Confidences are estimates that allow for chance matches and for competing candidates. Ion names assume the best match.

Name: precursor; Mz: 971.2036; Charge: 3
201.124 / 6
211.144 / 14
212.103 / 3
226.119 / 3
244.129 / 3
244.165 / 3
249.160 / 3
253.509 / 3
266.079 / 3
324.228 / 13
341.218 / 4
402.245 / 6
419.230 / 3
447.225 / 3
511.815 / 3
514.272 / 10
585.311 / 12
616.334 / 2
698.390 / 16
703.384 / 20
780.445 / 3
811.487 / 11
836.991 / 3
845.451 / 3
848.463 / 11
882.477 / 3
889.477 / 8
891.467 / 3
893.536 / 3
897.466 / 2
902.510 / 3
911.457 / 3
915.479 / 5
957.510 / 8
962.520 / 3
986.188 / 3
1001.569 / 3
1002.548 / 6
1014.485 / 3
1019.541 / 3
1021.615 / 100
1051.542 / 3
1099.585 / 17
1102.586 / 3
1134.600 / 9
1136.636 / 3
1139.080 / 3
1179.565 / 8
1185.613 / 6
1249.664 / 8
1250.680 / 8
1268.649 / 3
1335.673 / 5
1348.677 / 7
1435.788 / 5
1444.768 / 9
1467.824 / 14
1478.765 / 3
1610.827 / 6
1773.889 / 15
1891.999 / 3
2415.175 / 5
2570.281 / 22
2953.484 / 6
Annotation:
514.272 → y5+
585.311 → y6+ +A
698.390 → y7+ +L
811.487 → y8+ +L
1021.615 → y10+ +PL
1467.824 → y14+
211.144 → b2+ +IP
324.228 → b3+ +L
1099.585 → b9+
1444.768 → b12+ +PTF
1002.548 → y19-NH3++
1610.827 → b14-H2O+
1773.889 → b15-H2O+
212.103 → internal NP
447.225 → internal PSYV
Ranking:
1) IPLLYQYHAPTFPSYVPLLLAGNPAR, 90%
Modifications: none | Monoisotopic mass: 2910.5796 Da | Error: +3.2 ppm | Intensity explained: 51% | Backbone bonds with an ion: 9 of 25 | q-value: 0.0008 | Organism: Nematostella vectensis | Precursor neutral mass: 2910.589 Da

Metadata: The sample was sourced from Nematostella vectensis. Cleaved with trypsin. The experiment used Q Exactive as its mass spectrometer. Note that fragments of known charge are reported as if singly charged.